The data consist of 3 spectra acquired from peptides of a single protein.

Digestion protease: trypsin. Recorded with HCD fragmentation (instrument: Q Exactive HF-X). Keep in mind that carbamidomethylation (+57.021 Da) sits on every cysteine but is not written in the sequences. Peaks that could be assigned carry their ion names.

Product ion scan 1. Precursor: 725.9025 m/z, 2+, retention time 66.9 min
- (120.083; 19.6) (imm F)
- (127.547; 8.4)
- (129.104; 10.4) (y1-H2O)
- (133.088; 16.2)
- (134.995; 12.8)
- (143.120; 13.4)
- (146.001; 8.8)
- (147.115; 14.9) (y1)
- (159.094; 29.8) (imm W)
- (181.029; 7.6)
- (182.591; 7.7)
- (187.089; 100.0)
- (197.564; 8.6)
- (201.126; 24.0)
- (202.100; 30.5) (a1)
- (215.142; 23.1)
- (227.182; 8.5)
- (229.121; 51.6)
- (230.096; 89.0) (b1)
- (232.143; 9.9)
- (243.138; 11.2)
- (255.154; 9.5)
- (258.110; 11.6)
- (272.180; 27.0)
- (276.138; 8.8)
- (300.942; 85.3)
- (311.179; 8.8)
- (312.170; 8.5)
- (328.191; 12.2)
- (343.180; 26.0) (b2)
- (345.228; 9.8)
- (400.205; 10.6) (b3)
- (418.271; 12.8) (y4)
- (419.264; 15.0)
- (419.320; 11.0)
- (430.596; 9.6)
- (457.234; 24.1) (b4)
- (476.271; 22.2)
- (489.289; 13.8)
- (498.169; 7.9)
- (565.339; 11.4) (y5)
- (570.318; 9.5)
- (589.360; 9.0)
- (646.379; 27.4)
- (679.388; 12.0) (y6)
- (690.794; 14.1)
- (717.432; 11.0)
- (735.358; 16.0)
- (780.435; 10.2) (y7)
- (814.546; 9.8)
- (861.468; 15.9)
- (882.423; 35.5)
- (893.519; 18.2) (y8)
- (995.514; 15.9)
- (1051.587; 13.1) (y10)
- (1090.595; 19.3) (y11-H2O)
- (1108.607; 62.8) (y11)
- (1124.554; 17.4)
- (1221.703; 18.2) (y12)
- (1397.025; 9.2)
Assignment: (carb)-WLGGTLTNFGTIK (90%)

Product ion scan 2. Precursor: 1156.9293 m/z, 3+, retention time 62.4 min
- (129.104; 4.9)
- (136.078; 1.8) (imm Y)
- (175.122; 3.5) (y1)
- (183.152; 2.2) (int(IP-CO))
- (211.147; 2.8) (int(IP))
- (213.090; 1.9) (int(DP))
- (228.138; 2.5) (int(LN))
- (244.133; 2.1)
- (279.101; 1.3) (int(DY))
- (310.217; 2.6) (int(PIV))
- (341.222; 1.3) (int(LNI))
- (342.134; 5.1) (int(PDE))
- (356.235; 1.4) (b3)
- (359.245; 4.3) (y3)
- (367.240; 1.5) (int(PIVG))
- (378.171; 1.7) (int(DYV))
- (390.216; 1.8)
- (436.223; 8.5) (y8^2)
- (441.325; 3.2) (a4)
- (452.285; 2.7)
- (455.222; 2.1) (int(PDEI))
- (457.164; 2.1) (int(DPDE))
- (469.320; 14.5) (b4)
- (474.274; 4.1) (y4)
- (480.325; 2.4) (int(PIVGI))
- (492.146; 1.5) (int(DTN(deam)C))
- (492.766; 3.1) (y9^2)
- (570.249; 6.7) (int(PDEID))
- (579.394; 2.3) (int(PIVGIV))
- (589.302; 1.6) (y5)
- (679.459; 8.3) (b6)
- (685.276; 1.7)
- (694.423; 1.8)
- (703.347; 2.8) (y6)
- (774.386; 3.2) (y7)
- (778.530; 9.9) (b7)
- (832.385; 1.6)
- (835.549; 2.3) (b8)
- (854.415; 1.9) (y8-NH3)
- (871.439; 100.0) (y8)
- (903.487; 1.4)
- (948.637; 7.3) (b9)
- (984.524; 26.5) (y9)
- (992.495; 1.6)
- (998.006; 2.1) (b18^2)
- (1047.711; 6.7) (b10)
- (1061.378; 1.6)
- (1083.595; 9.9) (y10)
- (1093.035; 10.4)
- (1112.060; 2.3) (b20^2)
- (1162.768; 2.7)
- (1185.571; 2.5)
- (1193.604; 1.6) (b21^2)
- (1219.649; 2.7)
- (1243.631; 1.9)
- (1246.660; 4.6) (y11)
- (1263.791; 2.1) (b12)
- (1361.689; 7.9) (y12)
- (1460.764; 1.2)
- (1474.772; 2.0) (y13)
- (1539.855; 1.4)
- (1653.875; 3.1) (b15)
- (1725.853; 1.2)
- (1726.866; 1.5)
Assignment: KLNIPIVGIVDTN(deam)CDPDEIDYVIPANDDAIR (95%)

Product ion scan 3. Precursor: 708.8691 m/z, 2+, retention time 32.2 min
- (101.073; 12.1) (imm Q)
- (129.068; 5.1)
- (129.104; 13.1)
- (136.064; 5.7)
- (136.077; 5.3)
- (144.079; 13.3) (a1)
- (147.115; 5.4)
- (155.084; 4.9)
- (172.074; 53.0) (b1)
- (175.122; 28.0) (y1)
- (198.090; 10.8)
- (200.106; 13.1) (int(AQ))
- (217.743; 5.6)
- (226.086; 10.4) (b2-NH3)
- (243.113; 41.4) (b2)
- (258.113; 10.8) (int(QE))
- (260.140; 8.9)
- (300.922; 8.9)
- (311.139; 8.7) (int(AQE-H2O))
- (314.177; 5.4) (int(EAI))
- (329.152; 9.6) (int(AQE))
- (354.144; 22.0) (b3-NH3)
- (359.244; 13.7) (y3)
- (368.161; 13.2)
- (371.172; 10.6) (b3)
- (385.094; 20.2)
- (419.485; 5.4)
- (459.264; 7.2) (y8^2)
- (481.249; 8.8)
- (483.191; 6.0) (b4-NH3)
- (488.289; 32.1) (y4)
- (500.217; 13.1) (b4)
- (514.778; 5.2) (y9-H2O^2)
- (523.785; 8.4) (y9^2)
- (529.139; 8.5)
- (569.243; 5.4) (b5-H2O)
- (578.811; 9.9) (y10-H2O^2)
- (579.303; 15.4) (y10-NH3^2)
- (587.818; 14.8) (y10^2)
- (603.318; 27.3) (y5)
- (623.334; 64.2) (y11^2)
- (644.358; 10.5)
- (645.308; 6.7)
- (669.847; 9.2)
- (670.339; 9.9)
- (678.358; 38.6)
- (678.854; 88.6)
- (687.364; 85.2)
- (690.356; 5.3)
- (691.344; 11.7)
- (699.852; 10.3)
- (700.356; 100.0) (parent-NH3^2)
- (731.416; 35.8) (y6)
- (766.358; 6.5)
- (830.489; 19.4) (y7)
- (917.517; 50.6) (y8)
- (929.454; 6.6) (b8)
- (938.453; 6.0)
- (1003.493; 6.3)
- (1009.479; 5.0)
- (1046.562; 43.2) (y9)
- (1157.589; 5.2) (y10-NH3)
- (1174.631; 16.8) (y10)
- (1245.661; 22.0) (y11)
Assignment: (carb)-QAQESVKDEAIR (85%)

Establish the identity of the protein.
Small ribosomal subunit protein uS2 (rpsB, A0A1D2K665, Brochothrix thermosphacta).

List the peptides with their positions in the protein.
QAQESVKDEAIR (75-86), WLGGTLTNFGTIK (96-108), KLNIPIVGIVDTNCDPDEIDYVIPANDDAIR (178-208).

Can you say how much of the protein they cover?
Out of 243 residues, 56; that is 23%.